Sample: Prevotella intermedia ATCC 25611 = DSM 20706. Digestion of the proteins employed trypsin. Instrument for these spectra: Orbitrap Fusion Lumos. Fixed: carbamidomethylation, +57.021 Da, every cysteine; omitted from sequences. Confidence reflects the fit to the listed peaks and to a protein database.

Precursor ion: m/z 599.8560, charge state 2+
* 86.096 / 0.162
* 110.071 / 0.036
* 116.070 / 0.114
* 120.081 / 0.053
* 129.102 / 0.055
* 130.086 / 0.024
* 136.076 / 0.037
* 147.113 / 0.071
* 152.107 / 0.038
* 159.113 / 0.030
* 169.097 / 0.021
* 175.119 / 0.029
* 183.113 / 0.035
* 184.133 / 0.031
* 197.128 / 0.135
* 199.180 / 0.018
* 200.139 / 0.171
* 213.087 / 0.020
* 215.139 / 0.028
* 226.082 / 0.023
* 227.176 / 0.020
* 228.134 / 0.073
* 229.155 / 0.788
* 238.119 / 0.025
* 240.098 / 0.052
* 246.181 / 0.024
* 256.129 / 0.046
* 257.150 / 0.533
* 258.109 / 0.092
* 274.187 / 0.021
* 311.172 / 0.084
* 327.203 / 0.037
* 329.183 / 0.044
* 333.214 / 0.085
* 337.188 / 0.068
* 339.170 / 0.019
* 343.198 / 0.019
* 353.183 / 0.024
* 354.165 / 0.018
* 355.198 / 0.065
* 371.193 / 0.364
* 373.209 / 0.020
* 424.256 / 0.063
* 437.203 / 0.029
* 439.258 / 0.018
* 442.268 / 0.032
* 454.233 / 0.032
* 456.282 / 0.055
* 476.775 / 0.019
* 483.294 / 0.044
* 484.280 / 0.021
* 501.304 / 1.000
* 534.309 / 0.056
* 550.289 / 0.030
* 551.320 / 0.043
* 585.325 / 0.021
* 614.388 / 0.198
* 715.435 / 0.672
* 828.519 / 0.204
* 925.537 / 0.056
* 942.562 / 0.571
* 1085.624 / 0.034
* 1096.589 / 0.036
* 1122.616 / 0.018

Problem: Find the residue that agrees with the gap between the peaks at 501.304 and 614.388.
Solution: Difference 113.084, in line with leucine or isoleucine (L/I) (residue mass 113.084).

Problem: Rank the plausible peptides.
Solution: LE(me)NITIPASVK
Posterior probability: 90%
Next best: none

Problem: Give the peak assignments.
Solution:
86.096 immonium L/I
129.102 y1-H2O
130.086 y1-NH3
147.113 y1
169.097 int PA
197.128 int IT-H2O
200.139 int NI-CO
215.139 int IT
228.134 int NI
229.155 a2
238.119 int PAS-H2O
240.098 int E(me)N-H2O
246.181 y2
256.129 int PAS
257.150 b2
258.109 int E(me)N
311.172 int NIT-H2O
329.183 int NIT
333.214 y3
343.198 a3
353.183 b3-H2O
354.165 b3-NH3
355.198 int PASV
371.193 b3
442.268 int NITI
456.282 a4
483.294 y5-H2O
484.280 b4
501.304 y5
534.309 y10-H2O++
585.325 b5
614.388 y6
715.435 y7
828.519 y8
925.537 y9-NH3
942.562 y9
1085.624 y10

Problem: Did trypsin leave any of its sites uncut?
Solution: None were missed.